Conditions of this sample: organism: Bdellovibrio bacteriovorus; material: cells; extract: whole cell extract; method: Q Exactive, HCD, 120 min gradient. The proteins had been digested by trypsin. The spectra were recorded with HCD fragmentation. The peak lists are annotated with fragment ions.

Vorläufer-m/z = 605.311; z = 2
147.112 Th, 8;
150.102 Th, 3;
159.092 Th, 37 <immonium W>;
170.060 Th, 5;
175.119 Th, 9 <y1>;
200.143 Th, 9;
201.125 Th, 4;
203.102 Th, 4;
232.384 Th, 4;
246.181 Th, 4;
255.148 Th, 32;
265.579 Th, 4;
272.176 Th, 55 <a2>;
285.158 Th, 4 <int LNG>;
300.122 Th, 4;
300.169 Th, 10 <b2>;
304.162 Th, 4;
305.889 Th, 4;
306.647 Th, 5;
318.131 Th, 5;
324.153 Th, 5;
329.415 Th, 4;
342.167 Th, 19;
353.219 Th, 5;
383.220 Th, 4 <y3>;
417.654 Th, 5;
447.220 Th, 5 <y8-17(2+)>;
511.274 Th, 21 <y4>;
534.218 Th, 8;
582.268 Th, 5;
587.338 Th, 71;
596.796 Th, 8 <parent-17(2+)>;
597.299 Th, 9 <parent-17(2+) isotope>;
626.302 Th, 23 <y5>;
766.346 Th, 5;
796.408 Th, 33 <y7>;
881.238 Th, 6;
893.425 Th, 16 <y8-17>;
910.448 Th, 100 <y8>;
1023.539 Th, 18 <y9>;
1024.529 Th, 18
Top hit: WLNGIDQHAR
Probability: 0.99
PTMs: none
Elemental formula: C53H80N18O15
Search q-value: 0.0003
Source protein: Zn-dependent protease (B9G79_13770, A0A1Z3NAS2)
Observed mass: 1208.607 Da
Stretches of unproven order: G4-I5, H8-A9